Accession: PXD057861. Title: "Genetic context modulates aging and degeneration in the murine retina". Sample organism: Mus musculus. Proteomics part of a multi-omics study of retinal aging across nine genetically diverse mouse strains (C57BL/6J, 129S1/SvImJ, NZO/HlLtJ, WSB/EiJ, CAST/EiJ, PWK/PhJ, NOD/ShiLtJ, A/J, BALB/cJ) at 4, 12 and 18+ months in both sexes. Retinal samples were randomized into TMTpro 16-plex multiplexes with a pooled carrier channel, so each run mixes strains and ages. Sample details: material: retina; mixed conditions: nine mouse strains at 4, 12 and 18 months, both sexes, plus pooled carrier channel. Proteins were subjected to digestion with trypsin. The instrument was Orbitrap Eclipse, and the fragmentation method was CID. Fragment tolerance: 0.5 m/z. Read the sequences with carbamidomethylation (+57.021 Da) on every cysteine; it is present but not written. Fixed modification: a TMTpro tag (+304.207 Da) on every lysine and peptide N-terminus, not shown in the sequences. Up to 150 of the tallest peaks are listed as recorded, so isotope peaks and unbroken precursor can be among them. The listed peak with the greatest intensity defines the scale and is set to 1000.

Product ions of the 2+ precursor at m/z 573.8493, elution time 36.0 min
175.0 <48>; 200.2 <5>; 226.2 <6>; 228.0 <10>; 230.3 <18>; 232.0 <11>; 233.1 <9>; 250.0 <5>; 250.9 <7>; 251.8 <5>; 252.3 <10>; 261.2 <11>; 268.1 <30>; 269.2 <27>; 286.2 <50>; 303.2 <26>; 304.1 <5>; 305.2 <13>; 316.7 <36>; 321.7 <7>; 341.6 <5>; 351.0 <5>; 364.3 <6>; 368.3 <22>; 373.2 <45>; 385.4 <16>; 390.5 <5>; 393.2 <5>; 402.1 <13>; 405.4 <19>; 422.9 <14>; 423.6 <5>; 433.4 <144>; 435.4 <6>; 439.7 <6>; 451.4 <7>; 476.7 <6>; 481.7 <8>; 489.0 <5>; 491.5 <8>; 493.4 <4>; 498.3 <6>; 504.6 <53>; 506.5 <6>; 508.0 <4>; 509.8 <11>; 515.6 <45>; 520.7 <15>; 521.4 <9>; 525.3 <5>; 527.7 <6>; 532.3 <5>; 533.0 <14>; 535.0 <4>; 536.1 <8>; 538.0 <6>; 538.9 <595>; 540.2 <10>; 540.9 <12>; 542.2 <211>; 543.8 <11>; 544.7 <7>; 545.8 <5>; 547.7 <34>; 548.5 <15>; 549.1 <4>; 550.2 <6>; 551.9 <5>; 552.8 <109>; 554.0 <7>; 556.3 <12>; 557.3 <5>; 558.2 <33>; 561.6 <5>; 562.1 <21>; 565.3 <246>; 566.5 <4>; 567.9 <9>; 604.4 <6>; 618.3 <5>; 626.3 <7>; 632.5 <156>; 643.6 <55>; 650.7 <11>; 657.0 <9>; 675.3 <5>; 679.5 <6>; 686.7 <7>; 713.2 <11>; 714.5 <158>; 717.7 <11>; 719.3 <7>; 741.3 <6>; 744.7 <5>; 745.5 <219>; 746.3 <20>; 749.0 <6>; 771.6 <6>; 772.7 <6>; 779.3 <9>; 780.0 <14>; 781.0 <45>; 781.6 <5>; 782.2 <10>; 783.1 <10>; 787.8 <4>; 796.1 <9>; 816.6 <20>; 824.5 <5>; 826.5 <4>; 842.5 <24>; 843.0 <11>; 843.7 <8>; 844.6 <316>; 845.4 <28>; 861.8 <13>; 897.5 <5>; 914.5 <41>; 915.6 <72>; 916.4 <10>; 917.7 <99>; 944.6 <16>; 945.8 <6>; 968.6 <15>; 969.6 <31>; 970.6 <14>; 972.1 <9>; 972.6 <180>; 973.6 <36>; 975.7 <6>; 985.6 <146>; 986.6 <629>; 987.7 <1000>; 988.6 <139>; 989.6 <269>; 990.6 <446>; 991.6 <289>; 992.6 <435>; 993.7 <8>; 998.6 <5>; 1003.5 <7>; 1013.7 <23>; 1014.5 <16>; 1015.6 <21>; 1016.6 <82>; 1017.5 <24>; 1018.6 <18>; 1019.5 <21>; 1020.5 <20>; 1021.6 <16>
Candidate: QAQLVQR (prob. 99%)
PTMs: only the fixed ones; Monoisotopic mass: 1145.6841 Da; Mass error: -0.1 ppm; Share of listed intensity explained: 23%; Bond coverage: 6 of 6; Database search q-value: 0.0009; Organism: Mus musculus
Assigned peaks: 844.6 = b5, 565.3 = precursor-H2O^2+, 745.5 = b4, 972.6 = b6, 714.5 = y6, 632.5 = b3, 433.4 = b1, 643.6 = y5, 504.6 = b2, 286.2 = y2-NH3, 175.0 = y1, 515.6 = y4, 973.6 = b6 isotope, 845.4 = b5 isotope, 303.2 = y2, 816.6 = a5, 746.3 = b4 isotope